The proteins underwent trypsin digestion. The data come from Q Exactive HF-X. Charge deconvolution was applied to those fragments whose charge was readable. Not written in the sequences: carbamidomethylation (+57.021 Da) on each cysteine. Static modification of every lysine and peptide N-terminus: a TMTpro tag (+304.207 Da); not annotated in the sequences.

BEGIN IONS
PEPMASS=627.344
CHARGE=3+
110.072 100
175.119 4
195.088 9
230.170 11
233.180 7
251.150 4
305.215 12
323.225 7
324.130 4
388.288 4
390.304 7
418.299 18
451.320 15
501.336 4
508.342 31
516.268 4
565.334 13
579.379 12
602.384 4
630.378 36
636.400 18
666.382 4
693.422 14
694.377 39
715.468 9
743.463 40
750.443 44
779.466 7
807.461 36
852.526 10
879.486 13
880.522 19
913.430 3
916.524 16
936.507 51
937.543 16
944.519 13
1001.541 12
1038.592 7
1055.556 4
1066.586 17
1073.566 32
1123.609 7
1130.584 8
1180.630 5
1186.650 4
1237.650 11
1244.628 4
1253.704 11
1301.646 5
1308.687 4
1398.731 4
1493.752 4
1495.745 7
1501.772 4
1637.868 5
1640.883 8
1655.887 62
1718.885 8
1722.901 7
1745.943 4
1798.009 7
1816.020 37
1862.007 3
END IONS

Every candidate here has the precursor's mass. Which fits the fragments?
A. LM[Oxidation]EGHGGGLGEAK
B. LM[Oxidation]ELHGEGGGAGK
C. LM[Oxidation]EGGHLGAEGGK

Candidate B.

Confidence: very strong, 99%
Marked peaks: 110.07 imm. H, 936.51 y8, 750.44 y6, 743.46 b4-CH4SO, 694.38 b3, 807.46 b4, 630.38 b3-CH4SO, 1073.57 y9, 508.34 y2, 880.52 b5-CH4SO, 418.30 b1, 636.40 y4, 1066.59 b7-CH4SO, 937.54 b6-CH4SO, 916.52 a5, 451.32 y1, 693.42 y5, 944.52 b5, 565.33 b2, 879.49 y7, 305.22 tag ion, 579.38 y3, 1001.54 b6, 1237.65 b10-CH4SO, 195.09 internal HG, 1130.58 b7, 779.47 a4, 1123.61 b8-CH4SO, 390.30 a1, 1301.65 b10, 1180.63 b9-CH4SO, 501.34 b2-CH4SO, 666.38 a3, 1186.65 y10, 1308.69 b11-CH4SO, 251.15 internal LH, 324.13 internal HGE, 1055.56 y9-H2O, 1244.63 b9, 1398.73 y12-CH4SO